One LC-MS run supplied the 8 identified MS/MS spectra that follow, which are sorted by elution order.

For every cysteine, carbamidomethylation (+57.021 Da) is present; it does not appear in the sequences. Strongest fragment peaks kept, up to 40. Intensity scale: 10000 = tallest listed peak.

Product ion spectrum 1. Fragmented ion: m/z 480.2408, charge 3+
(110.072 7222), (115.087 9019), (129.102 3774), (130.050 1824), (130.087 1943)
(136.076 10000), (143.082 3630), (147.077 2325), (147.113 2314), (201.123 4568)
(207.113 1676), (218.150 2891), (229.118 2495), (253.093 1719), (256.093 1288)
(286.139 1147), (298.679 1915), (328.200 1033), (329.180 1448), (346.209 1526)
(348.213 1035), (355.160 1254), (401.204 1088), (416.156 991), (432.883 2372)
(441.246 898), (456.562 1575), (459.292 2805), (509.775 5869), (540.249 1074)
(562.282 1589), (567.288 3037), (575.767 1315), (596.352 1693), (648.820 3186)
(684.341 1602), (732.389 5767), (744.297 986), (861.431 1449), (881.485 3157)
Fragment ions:
147.113  y1 +K
218.150  y2 +A
346.209  y3 +Q
459.292  y4 +L
596.352  y5 +H
298.679  y5²⁺
348.213  y6²⁺ +V
881.485  y8 +GE
441.246  y8²⁺
509.775  y9²⁺ +H
567.288  y10²⁺ +D
648.820  y11²⁺ +Y
432.883  y11³⁺
684.341  y12²⁺ +A
456.562  y12³⁺
143.082  b2 +AA
744.297  b7
129.102  y1-H2O
130.087  y1-NH3
201.123  y2-NH3
328.200  y3-H2O
329.180  y3-NH3
115.087  a2
229.118  int EV
253.093  int DH
286.139  int GEV
416.156  int YDH
110.072  imm(H)
136.076  imm(Y)
Putative peptide: AAYDHGEVHLQAK (prob. 99%)

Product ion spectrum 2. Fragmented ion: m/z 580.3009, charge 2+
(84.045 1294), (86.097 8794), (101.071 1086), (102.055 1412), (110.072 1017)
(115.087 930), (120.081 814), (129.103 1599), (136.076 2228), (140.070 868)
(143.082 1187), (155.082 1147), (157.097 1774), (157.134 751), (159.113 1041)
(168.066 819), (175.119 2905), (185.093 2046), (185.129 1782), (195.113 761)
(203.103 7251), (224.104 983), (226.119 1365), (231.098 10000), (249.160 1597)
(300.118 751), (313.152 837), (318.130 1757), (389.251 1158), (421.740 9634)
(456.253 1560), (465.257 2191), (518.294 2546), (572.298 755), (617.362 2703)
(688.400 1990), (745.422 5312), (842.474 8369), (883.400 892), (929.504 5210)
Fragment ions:
175.119  y1 +R
389.251  y3 +TL
518.294  y4 +E
617.362  y5 +V
688.400  y6 +A
745.422  y7 +G
842.474  y8 +P
421.740  y8²⁺
929.504  y9 +S
465.257  y9²⁺
231.098  b2 +TE
318.130  b3 +S
456.253  y9-H2O²⁺
300.118  b3-H2O
203.103  a2
155.082  int PG
157.097  int SP-CO
185.093  int SP
226.119  int PGA
313.152  int SPGA
84.045  imm(E-H2O)
86.097  imm(L/I)
102.055  imm(E)
Putative peptide: TESPGAVETLR (prob. 99%)

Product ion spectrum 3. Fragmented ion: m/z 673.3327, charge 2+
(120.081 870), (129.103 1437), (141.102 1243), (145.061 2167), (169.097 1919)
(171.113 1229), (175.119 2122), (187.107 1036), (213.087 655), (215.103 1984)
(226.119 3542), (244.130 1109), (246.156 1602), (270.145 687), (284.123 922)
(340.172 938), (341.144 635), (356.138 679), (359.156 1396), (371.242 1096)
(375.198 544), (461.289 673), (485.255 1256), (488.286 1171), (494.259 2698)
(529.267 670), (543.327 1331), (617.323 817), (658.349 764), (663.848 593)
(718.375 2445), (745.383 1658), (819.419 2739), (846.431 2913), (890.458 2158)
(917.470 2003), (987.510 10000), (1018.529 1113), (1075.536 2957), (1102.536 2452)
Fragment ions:
175.119  y1 +R
246.156  y2 +A
375.198  y3 +E
488.286  y4 +L
617.323  y5 +E
718.375  y6 +T
819.419  y7 +T
890.458  y8 +A
987.510  y9 +P
494.259  y9²⁺
1102.536  y10 +D
145.061  b2 +GS
244.130  b3 +V
359.156  b4 +D
485.255  y9-H2O²⁺
226.119  b3-H2O
341.144  b4-H2O
141.102  int PA-CO
169.097  int PA
187.107  int SV
213.087  int DP
215.103  int VD
270.145  int PAT
284.123  int DPA
Putative peptide: GSVDPATTELEAR (prob. 99%)
Probable co-eluting peptide: LGVGTATSDATPVR (2+, m/z 672.86): b2 171.113, y3 371.242, y5 543.327, y6 658.349, y7 745.383, y8 846.431, y9 917.470, y11 1075.536

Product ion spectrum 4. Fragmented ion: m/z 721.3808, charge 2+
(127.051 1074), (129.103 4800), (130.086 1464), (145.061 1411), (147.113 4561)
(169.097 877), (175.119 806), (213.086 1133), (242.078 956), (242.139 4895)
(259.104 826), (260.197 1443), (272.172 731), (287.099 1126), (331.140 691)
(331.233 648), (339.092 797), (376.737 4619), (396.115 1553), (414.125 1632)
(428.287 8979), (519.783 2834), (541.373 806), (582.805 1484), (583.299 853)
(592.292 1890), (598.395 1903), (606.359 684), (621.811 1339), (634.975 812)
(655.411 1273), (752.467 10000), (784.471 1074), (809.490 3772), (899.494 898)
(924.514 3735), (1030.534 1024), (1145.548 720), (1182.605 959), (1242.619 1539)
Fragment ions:
175.119  y1 +R
272.172  y2 +P
784.471  y7
899.494  y8 +D
1030.534  y9 +M
1242.619  y11 +PD
621.811  y11²⁺
Putative peptide: KAPDMDSALIQPR (prob. 90%)

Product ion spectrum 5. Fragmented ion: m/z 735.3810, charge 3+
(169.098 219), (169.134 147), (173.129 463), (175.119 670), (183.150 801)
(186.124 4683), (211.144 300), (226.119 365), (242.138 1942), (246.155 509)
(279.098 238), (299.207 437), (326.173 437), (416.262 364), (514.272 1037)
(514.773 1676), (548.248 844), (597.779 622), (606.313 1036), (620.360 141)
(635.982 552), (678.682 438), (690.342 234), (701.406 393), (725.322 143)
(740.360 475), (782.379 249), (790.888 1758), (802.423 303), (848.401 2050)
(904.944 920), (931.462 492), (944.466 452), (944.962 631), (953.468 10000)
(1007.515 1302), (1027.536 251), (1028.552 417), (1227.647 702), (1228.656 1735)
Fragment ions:
175.119  y1 +R
246.155  y2 +A
416.262  y4 +GL
701.406  y6 +RE
740.360  y13²⁺
790.888  y14²⁺ +T
848.401  y15²⁺ +D
904.944  y16²⁺ +I
953.468  y17²⁺ +P
635.982  y17³⁺
678.682  y18³⁺ +K
299.207  b3 +IGK
782.379  y14-NH3²⁺
944.466  y17-H2O²⁺
944.962  y17-NH3²⁺
183.150  int PI-CO
186.124  int GK
211.144  int PI
326.173  int PID
Putative peptide: IGKPIDTTTFAENDREGLAR (prob. 90%)

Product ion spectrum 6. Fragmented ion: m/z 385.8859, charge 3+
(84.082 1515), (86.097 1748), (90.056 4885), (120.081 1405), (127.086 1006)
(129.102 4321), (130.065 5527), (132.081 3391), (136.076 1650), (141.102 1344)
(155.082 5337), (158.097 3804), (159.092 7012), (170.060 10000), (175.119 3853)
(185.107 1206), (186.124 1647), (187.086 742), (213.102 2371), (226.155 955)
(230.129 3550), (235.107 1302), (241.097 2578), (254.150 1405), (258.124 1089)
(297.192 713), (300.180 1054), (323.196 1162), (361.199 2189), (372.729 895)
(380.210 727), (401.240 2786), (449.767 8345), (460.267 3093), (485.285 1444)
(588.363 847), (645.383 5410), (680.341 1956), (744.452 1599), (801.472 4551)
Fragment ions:
175.119  y1 +R
361.199  y2 +W
460.267  y3 +V
588.363  y4 +K
645.383  y5 +G
323.196  y5²⁺
744.452  y6 +V
372.729  y6²⁺
801.472  y7 +G
401.240  y7²⁺
449.767  y8²⁺ +P
300.180  y8³⁺
485.285  y9²⁺ +A
258.124  b2 +WA
230.129  a2
380.210  precursor-NH3³⁺
127.086  int PG-CO
155.082  int PG
186.124  int GK
254.150  int PGV
84.082  imm(K-NH3)
159.092  imm(W)
Putative peptide: WAPGVGKVWR (prob. 99%)

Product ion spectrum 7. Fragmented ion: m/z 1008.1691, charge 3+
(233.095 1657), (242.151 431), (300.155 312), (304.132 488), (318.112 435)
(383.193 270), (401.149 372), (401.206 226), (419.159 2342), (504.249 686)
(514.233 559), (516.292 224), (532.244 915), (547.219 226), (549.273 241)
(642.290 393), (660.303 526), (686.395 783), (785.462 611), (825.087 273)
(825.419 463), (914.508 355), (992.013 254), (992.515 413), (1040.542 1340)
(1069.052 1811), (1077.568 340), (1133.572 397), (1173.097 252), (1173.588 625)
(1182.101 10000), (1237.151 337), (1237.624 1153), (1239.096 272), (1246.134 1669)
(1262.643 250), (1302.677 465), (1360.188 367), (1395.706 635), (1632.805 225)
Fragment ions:
516.292  y4
686.395  y6 +GI
785.462  y7 +V
914.508  y8 +E
1077.568  y9 +Y
1262.643  y11 +GQ
1632.805  y15
992.013  y18²⁺ +PPR
1040.542  y19²⁺ +P
1069.052  y20²⁺ +G
1133.572  y21²⁺ +E
1182.101  y22²⁺ +P
1246.134  y23²⁺ +Q
1302.677  y24²⁺ +I
1360.188  y25²⁺ +D
1395.706  y26²⁺ +A
233.095  b2 +TM
304.132  b3 +A
419.159  b4 +D
532.244  b5 +I
660.303  b6 +Q
1173.097  y22-H2O²⁺
1173.588  y22-NH3²⁺
1237.624  y23-NH3²⁺
401.149  b4-H2O
514.233  b5-H2O
642.290  b6-H2O
504.249  a5
242.151  int IQ
300.155  int ADI
318.112  int MAD
992.515  y18²⁺+i
Putative peptide: TMADIQPEGPPPRPAAMGQYEVGIVNQR (prob. 99%)

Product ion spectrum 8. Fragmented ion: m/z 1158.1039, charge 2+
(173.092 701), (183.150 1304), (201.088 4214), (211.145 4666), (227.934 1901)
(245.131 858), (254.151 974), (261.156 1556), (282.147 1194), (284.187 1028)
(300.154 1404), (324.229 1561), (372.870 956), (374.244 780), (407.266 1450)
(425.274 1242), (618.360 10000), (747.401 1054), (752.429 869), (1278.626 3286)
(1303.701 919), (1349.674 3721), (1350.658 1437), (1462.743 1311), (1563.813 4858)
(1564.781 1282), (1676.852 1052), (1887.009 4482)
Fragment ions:
261.156  y2 +NK
374.244  y3 +L
618.360  y5 +PF
747.401  y6 +E
1278.626  y11
1349.674  y12 +A
1462.743  y13 +L
1563.813  y14 +T
1676.852  y15 +I
1887.009  y17 +PL
201.088  b2 +EA
300.154  b3 +V
752.429  b7
282.147  b3-H2O
1350.658  b13-H2O
173.092  a2
183.150  int PL-CO
211.145  int PL
245.131  int PF
324.229  int PLI
425.274  int PLIT
Putative peptide: EAVEPLITLATDDTVEPFLNK (prob. 99%)

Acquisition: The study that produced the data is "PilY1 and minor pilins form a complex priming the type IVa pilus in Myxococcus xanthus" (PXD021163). Species sampled: Myxococcus xanthus DK 1622. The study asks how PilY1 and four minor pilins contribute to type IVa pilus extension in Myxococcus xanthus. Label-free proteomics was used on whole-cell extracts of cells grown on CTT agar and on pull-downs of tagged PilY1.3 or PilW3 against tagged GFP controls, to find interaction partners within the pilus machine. Recorded for this sample: strain: DK1622 derivative. Digestion protease: trypsin. Instrument for these spectra: Q Exactive.